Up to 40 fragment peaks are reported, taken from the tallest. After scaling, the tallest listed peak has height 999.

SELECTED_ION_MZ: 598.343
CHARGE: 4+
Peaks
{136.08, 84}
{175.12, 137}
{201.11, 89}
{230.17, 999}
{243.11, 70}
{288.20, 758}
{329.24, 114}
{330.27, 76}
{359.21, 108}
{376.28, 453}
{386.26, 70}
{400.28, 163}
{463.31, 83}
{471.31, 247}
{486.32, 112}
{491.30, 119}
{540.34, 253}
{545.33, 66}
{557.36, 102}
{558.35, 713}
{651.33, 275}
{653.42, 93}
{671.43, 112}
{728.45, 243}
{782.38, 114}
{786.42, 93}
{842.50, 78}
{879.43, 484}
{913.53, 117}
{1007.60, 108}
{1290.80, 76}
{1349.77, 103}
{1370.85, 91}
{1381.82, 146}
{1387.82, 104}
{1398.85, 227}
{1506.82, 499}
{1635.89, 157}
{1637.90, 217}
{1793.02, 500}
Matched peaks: 376.28 (y(1) +K(+229.16)), 491.30 (y(2) +D), 651.33 (y(3) +C(+57.02)), 782.38 (y(4) +M), 879.43 (y(5) +P), 1349.77 (y(7) +K(+229.16)L), 329.24 (b(1) +(+229.16)-V), 400.28 (b(2) +A), 471.31 (b(3) +A), 558.35 (b(4) +S), 671.43 (b(5) +I), 728.45 (b(6) +G), 842.50 (b(7) +N), 913.53 (b(8) +A), 1398.85 (b(10) +QK(+229.16)), 540.34 (b(4)-18), 653.42 (b(5)-18), 1381.82 (b(10)-17), 1370.85 (a(10)), 243.11 (internal GNA), 486.32 (internal QK(+229.16)), 557.36 (internal AQK(+229.16)), 230.17 (cleaved tag)
Peptide candidates: {"(+229.16)-VAASIGNAQK(+229.16)LPMC(+57.02)DK(+229.16)": "very strong, 99%"}
Mods: a TMT 6/10/11-plex tag on the N-terminus, a TMT 6/10/11-plex tag on K10, carbamidomethylation on C14 and a TMT 6/10/11-plex tag on K16; Molecular formula: C95[13C]12H183N24[15N]3O29S2; Cleavages seen: 15 of 15; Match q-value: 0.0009; Protein match: PDZ and LIM domain protein 1 (PDLIM1, O00151); Species: Homo sapiens; Neutral mass: 2389.343 Da

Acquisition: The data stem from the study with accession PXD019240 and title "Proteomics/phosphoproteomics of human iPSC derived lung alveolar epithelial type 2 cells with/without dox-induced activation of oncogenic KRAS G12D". organism=Homo sapiens. enzyme=trypsin. Which instrument? Q Exactive HF-X. Fragments with a clear isotope pattern were recalculated as singly charged ions.